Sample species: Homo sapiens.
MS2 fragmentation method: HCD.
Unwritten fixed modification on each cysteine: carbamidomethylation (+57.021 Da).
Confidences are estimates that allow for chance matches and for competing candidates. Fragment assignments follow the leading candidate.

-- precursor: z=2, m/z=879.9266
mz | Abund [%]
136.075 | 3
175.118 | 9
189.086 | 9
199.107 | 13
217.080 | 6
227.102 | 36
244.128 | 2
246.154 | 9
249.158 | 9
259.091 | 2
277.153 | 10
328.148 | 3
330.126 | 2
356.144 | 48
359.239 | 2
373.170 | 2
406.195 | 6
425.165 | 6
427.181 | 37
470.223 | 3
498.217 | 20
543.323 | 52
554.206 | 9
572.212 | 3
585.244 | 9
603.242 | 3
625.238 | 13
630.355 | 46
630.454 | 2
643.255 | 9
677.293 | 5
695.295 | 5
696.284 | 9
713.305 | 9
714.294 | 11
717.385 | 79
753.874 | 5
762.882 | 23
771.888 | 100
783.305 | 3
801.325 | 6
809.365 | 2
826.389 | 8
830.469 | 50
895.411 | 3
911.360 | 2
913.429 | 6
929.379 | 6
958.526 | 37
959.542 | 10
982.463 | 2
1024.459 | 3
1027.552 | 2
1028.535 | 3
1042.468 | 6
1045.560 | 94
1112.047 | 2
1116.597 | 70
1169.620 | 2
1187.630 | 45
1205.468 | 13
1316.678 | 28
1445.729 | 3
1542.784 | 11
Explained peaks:
175.12  y1
189.09  a2
199.11  EP-CO internal
217.08  b2
227.10  EP internal
246.15  y2
259.09  EE internal
330.13  EEA internal
356.14  EPE internal
359.24  y3
425.17  b4-H2O
427.18  PEEA internal
498.22  PEEAA internal
543.32  y5
554.21  b5-H2O
572.21  b5
625.24  b6-H2O
630.36  y6
643.26  b6
696.28  b7-H2O
714.29  b7
717.39  y7
762.88  y15-H2O 2+
771.89  y15 2+
783.31  b8-H2O
801.33  b8
830.47  y8
911.36  b9-H2O
929.38  b9
958.53  y9
1024.46  b10-H2O
1027.55  y10-H2O
1028.54  y10-NH3
1042.47  b10
1045.56  y10
1116.60  y11
1169.62  y12-H2O
1187.63  y12
1316.68  y13
1445.73  y14
1542.78  y15
Shortlist: {"SEPEEAASQLSSPSLAR": "99%"}
Mods: none; Calculated monoisotopic mass: 1757.8432 Da; Explained intensity: 88%; Organism: Homo sapiens; Measured neutral mass: 1757.839 Da; Residues whose order the peaks leave open: S1-E2, P13-S14